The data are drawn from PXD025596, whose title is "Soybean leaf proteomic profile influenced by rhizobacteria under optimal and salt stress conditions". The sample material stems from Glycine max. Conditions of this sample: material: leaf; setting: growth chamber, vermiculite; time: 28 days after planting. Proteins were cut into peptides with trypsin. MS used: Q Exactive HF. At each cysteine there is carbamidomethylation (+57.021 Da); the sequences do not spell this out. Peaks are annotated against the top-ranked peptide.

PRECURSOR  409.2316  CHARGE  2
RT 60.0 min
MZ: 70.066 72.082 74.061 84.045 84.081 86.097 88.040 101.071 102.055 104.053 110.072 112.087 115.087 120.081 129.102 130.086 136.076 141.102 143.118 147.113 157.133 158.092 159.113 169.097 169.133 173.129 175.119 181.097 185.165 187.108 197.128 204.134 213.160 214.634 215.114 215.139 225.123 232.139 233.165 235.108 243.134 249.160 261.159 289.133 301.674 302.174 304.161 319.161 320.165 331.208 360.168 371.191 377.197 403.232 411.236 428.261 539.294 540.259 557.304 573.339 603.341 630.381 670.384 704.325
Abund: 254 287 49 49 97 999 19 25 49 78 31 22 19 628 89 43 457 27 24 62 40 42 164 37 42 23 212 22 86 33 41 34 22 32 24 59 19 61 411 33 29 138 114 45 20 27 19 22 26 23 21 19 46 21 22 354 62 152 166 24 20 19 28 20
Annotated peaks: y1 175.119, y2 232.139, y3 331.208, y4 428.261, y4++ 214.634, y5 557.304, y6 670.384, b2 261.159, y1-NH3 158.092, y2-NH3 215.114, y4-NH3 411.236, y5-H2O 539.294, a2 233.165, int(PV-CO) 169.133, int(PV) 197.128, int(LE-CO) 215.139, int(LE-H2O) 225.123, int(LE) 243.134, imm. P 70.066, imm. V 72.082, imm. E-H2O 84.045, imm. L/I 86.097, imm. E 102.055, imm. R-NH3 112.087, imm. F 120.081
Shortlist:
  FLEPVGR (confidence 0.99)
Molecular formula: C38H60N10O10
Calculated monoisotopic mass: 816.4494 Da
Intensity explained: 65%
Backbone bonds with an ion: 6 of 6
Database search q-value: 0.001
Stretches of unproven order: none